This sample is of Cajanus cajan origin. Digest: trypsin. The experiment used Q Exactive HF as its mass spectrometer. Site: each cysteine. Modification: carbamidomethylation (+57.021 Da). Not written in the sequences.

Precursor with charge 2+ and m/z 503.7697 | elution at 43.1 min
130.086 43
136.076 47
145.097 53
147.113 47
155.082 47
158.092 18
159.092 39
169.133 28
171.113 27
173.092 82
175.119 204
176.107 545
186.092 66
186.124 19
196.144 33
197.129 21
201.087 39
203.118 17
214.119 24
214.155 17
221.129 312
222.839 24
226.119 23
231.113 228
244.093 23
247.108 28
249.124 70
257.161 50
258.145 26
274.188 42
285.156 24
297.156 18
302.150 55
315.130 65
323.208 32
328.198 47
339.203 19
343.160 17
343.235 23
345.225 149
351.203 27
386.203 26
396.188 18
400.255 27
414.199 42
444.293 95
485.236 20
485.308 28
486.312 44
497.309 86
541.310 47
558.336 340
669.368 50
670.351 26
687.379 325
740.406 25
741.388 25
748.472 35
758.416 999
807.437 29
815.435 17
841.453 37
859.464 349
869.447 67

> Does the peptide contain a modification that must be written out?
No modification to report.

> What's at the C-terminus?
It is arginine (R).

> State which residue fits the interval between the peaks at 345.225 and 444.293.
Observed difference: 99.068. Matching residue: valine (V). Residue mass: 99.068.

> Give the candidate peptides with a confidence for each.
1. FTAENVAVR (near certain, 99%)

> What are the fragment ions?
145.097: internal TA-CO | 155.082: internal TA-H2O | 158.092: y1-NH3 | 171.113: internal VA | 173.092: internal TA | 175.119: y1 | 186.124: internal NV-CO | 201.087: internal AE | 214.119: internal NV | 221.129: a2 | 231.113: b2-H2O | 244.093: internal EN | 249.124: b2 | 257.161: y2-NH3 | 274.188: y2 | 285.156: internal NVA | 302.150: b3-H2O | 315.130: internal AEN | 328.198: y3-NH3 | 343.160: internal ENV | 345.225: y3 | 414.199: internal AENV | 444.293: y4 | 541.310: y5-NH3 | 558.336: y5 | 669.368: y6-H2O | 670.351: y6-NH3 | 687.379: y6 | 740.406: y7-H2O | 741.388: y7-NH3 | 758.416: y7 | 841.453: y8-H2O | 859.464: y8

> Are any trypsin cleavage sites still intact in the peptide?
No site was missed.